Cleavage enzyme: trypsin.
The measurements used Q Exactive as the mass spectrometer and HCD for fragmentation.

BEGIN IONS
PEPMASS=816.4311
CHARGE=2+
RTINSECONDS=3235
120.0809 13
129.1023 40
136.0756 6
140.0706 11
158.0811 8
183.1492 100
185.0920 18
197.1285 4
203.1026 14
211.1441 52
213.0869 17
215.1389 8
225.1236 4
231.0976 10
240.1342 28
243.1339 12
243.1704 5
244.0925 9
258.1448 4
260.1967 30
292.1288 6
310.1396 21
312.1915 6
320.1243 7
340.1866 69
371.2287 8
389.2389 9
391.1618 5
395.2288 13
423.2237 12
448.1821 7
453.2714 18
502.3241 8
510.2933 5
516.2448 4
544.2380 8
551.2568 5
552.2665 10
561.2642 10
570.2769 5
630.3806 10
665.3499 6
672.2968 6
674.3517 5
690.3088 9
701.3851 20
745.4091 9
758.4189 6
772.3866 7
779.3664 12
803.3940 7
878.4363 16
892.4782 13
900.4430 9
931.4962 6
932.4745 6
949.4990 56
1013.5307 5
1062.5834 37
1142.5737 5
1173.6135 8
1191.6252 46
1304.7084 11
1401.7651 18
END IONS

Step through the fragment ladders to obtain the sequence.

Precursor at m/z 816.4311 and 2+, hence neutral mass 1630.848 Da.

Reading the y ions from the C-terminus, with water plus a proton (19.018) as the start:
y2 260.1967: +241.1789 = a gap that fits K + L/I (order open)
y3 389.2389: +129.0422 = E
y4 502.3241: +113.0852 = L/I
y5 630.3806: +128.0565 = Q
y6 745.4091: +115.0285 = D
y7 892.4782: +147.0691 = F
y8 949.4990: +57.0208 = G
y9 1062.5834: +113.0844 = L/I
y10 1191.6252: +129.0418 = E
y11 1304.7084: +113.0832 = L/I
y12 1401.7651: +97.0567 = P
Subtract the last y ion from the whole peptide (MH+): 230.09 = a gap that fits E + T, or M + V (order open)

b series, read from the N-terminus, starting from a proton (1.007):
b2 231.0976: +230.0903 = a gap that fits E + T, or M + V (order open)
b ion 570.2769: +339.1793 = a stretch that the mass alone does not identify

Reading, N- to C-terminus: (230.0903 Da)PLELGFDQLE(241.1789 Da) (unresolved stretches are given as masses). Any L could be I.

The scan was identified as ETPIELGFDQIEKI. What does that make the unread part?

ET accounts for the 230.0903 gap (calc. 230.090).
KI accounts for the 241.1789 gap (calc. 241.179).
Calculated mass 1630.845 Da; observed 1630.848 Da.

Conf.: very high, 99%
Ion assignments:
120.08: immonium F
183.15: int. PI-CO
203.10: a2
211.14: int. PI
213.09: b2-H2O
215.14: int. IE-CO
225.12: int. IE-H2O
231.10: b2
240.13: int. EK-H2O
243.13: int. IE
243.17: y2-NH3
244.09: int. DQ
258.14: int. EK
260.20: y2
310.14: b3-H2O
312.19: int. TPI
320.12: int. GFD
340.19: int. PIE
371.23: y3-H2O
389.24: y3
391.16: int. FDQ
423.22: b4-H2O
448.18: int. GFDQ
453.27: int. PIEL
502.32: y4
510.29: int. PIELG
552.27: b5-H2O
570.28: b5
630.38: y5
665.35: b6-H2O
701.39: y12++
745.41: y6
892.48: y7
931.50: y8-H2O
932.47: y8-NH3
949.50: y8
1062.58: y9
1173.61: y10-H2O
1191.63: y10
1304.71: y11
1401.77: y12